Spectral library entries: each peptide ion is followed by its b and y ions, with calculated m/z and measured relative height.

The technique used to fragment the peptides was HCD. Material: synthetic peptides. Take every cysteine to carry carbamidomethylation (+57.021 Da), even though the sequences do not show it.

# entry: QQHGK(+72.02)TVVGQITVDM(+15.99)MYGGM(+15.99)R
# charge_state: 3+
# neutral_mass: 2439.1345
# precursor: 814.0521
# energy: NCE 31
       m/z  intensity        Ion
--------------------------------
   175.119        392         y1
   257.124         88         b2
   376.688        176       b6++
   394.183        115         b3
   426.222        999       b7++
   436.197        356         y4
   451.205        126         b4
   475.756        225       b8++
   496.685         70       y8++
   504.267        235       b9++
   546.220         26       y9++
   568.296        143      b10++
   596.743         39      y10++
   599.261        265         y5
   624.838         35      b11++
   651.321        250         b5
   675.362          7      b12++
   717.315          7      y12++
   730.301        117         y6
   752.369        377         b6
   782.410        156      b14++
   851.437        398         b7
   877.336        147         y7
   950.505        221         b8
   992.363        279         y8
   995.476         48      y17++
  1031.490         15      b18++
  1091.432         98         y9
  1135.585        198        b10
  1192.479        103        y10
  1248.670         85        b11
  1305.564         23        y11
  1349.717         23        b12
  1433.622         23        y12
$$$$

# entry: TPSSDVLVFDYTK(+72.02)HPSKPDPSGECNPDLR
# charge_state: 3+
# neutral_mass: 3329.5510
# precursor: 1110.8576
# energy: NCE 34
       m/z  intensity        Ion
--------------------------------
   175.119        114         y1
   199.108        267         b2
   286.140         71         b3
   288.203        999         y2
   373.172         47         b4
   488.199        358         b5
   500.283         82         y4
   587.267        213         b6
   614.326         32         y5
   700.351        130         b7
   799.420         80         b8
   960.420        104         y8
  1061.515         42        b10
$$$$

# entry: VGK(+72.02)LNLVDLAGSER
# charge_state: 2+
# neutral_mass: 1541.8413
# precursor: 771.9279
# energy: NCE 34
       m/z  intensity        Ion
--------------------------------
   157.097         63         b2
   175.119        259         y1
   304.162         30         y2
   357.213        891         b3
   391.194         47         y3
   448.215        166         y4
   470.297         87         b4
   519.252        156         y5
   584.340         52         b5
   632.336        428         y6
   747.363        507         y7
   846.432        727         y8
   959.516        382         y9
  1073.559        999        y10
  1186.643        569        y11
  1386.759         35        y12
  1443.780         45        y13
$$$$

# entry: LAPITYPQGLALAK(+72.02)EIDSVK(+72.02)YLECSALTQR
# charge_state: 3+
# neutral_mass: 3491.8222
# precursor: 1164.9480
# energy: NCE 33
       m/z  intensity        Ion
--------------------------------
   175.119        362         y1
   185.128         64         b2
   282.181        126         b3
   303.178        291         y2
   395.265         55         b4
   404.225        999         y3
   496.313         70         b5
   517.309        502         y4
   588.346        344         y5
   659.376        242         b6
   675.378        365         y6
   755.437         46      b14++
   756.429         34         b7
   941.509        128         b9
   964.452         30         y8
  1054.593        165        b10
  1125.630        190        b11
  1208.654        102      b21++
  1220.125         30      y20++
  1238.714        102        b12
  1309.751        140        b13
  1509.868         67        b14
$$$$

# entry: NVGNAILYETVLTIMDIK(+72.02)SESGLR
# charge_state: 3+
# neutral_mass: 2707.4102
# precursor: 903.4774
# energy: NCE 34
       m/z  intensity        Ion
--------------------------------
   136.074        304     imm. Y
   175.119        999         y1
   214.119        735         b2
   271.140         71         b3
   288.203         83         y2
   345.224        188         y3
   561.299        248         y5
   961.531        307         y8
   974.494         81         b9
  1075.542        133        b10
$$$$

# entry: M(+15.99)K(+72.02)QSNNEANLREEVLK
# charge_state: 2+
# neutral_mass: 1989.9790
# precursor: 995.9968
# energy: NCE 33
       m/z  intensity        Ion
--------------------------------
   147.113        489         y1
   260.197        320         y2
   348.159        999         b2
   476.217        385         b3
   822.421        382      y14++
  1071.616        688         y9
  1314.701        326        y11
  1428.744        353        y12
  1515.776        531        y13
  1643.835        491        y14
$$$$

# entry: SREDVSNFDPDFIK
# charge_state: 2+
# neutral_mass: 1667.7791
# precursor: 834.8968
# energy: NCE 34
       m/z  intensity        Ion
--------------------------------
   147.113        277         y1
   244.140         24         b2
   260.197        125         y2
   407.265        117         y3
   488.210        160         b4
   522.292         20         y4
   587.278         64         b5
   619.345        423         y5
   674.310         30         b6
   705.302         21      b12++
   761.844         18      b13++
   788.353        100         b7
   935.422         76         b8
  1050.449        999         b9
  1082.515         26         y9
  1147.501         14        b10
  1181.584         28        y10
  1262.528        441        b11
  1409.597        139        b12
  1522.681         37        b13
$$$$

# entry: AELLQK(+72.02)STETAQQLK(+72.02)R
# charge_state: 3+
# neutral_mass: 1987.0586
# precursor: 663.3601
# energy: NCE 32
       m/z  intensity        Ion
--------------------------------
   175.119        999         y1
   201.087        484         b2
   314.171        390         b3
   372.722         12       y5++
   375.235        311         y2
   378.219         17       b6++
   408.240         64       y6++
   427.255         67         b4
   458.764         11       y7++
   488.319        342         y3
   523.285         28       y8++
   555.314         85         b5
   616.378        395         y4
   617.325         20      y10++
   622.822          8      b11++
   717.383         31      y11++
   744.436        502         y5
   755.430        213         b6
   807.423          5      b14++
   815.473        188         y6
   842.462         23         b7
   907.481         45      b15++
   916.521        144         y7
   943.509         28         b8
  1045.564        109         y8
  1146.611         55         y9
  1233.643         57        y10
  1561.818          4        y12
$$$$

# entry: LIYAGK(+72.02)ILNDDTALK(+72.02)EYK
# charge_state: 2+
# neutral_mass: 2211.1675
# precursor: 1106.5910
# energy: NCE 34
       m/z  intensity        Ion
--------------------------------
   147.113        199         y1
   227.175        999         b2
   310.176        392         y2
   390.239        292         b3
   439.219        256         y3
   461.276        188         b4
   518.297         58         b5
   639.335        786         y4
   718.413        232         b6
   752.419        364         y5
   823.456        273         y6
   831.497         84         b7
   924.504        347         y7
  1039.531        284         y8
  1154.558        259         y9
  1268.600        385        y10
  1381.685        575        y11
  1494.769        303        y12
  1694.885         44        y13
  1751.906         97        y14
  1822.943         41        y15
$$$$

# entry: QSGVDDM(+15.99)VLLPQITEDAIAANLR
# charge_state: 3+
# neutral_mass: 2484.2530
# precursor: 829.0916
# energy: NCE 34
       m/z  intensity        Ion
--------------------------------
   175.119        948         y1
   216.098        171         b2
   288.203        210         y2
   402.246        201         y3
   422.238        180       y8++
   473.283        454         y4
   544.320        688         y5
   657.404        647         y6
   728.441        391         y7
   749.277        206         b7
   843.468        682         y8
   848.345        262         b8
   961.430        286         b9
   972.511        442         y9
  1073.559        999        y10
  1186.643        468        y11
  1411.754        419        y13
$$$$

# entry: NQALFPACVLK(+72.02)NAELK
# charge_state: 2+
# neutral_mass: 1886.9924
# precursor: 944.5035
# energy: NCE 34
       m/z  intensity        Ion
--------------------------------
   147.113         30         y1
   243.109        812         b2
   260.197         58         y2
   314.146        999         b3
   389.239         16         y3
   427.230        205         b4
   460.277         31         y4
   574.320        115         y5
   657.847         10      b11++
   742.388         32         b7
   774.436        141         y6
   887.520        103         y7
   986.588         36         y8
$$$$

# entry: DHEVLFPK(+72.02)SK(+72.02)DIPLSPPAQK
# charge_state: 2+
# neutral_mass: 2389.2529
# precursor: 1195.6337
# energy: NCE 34
       m/z  intensity        Ion
--------------------------------
   147.113        121         y1
   253.093        380         b2
   382.136        911         b3
   443.261        210         y4
   481.204        888         b4
   540.314        999         y5
   594.288        555         b5
   627.346        196         y6
   741.357        235         b6
   837.483        580         y8
  1553.785        138        b12
  1649.911        185        y14
$$$$